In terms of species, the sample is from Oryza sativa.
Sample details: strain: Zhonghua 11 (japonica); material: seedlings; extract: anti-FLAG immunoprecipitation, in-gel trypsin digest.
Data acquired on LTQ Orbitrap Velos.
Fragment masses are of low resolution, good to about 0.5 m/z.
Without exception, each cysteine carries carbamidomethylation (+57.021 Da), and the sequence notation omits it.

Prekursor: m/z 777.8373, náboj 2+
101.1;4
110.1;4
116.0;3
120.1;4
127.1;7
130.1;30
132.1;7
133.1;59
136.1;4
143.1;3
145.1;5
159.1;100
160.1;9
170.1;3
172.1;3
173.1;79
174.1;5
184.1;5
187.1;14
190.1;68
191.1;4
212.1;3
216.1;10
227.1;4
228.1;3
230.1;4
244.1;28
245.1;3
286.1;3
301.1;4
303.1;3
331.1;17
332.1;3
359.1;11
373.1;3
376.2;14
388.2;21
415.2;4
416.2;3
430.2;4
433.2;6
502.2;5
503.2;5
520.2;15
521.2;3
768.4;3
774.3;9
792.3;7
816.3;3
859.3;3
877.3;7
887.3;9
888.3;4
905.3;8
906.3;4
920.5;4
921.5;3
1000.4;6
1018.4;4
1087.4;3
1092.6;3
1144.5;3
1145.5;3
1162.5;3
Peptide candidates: not identified
Observed mass: 1553.660 Da